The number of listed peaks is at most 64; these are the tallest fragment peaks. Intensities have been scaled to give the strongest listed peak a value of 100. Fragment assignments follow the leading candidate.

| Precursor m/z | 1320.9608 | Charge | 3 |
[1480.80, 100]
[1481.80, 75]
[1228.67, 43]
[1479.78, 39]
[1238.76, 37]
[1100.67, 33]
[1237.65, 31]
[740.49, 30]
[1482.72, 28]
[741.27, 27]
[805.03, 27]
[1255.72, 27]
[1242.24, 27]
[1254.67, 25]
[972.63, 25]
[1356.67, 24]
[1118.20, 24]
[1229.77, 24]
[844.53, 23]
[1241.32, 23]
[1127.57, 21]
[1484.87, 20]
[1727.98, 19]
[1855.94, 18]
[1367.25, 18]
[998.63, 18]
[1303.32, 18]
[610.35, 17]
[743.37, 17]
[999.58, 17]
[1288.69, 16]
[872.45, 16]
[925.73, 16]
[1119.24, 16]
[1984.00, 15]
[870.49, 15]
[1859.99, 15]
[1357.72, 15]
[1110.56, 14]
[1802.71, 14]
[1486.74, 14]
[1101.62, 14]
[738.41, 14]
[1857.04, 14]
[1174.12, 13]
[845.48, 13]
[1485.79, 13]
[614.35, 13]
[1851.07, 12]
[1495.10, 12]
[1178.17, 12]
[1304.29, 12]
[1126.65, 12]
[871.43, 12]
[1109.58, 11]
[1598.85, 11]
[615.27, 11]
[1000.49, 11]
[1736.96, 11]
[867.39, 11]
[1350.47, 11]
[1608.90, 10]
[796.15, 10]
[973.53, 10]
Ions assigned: y6 = 743.37; y8 +QQ = 999.58; y9 +Q = 1127.57; y10 +Q = 1255.72; y12 +PQ = 1480.80; y13 +Q = 1608.90; y13(2+) = 805.03; y14 +Q = 1736.96; y18(2+) = 1118.20; y21(2+) +QNQ = 1303.32; y22(2+) +Q = 1367.25; b7 = 844.53; b8 +Q = 972.63; b9 +Q = 1100.67; b10 +Q = 1228.67; b11 +Q = 1356.67; b12 +Q = 1484.87; b13 +N = 1598.85; b20(2+) = 1241.32; y9-NH3 = 1110.56; y10-H2O = 1237.65; y10-NH3 or y20(2+) = 1238.76; b7 isotope = 845.48; b8 isotope = 973.53; y8 isotope = 1000.49; b9 isotope = 1101.62; b10 isotope = 1229.77; b11 isotope = 1357.72; b12 isotope = 1485.79
Proposed peptide: FQALQQQQQQQQNQQQQNQQPQQQQQQQQN[Deamidated]PK, uncertain, 45%; FQALQQQQQQQQNQQQQNQQPQQQQQQQQ[Deamidated]NPK, outside chance, 20%; FQALQQQQQQQQNQQQQNQQPQQQQQQQ[Deamidated]QNPK, outside chance, 15%; FQALQQQQQQQQNQQQQNQQPQQQQQQ[Deamidated]QQNPK, outside chance, 10%
The doubt is over which residue is modified.
Observed mass: 3959.861 Da

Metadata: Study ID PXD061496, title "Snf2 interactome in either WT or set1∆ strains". The biological source of the sample is Saccharomyces cerevisiae. Experimental condition: material: Snf2-GFP affinity purification; extract: GFP nanobody pull-down, in-gel trypsin digest. The digestion used trypsin. Acquisition was done on Orbitrap Fusion. Low-resolution MS/MS; allow 0.5 m/z on fragment masses.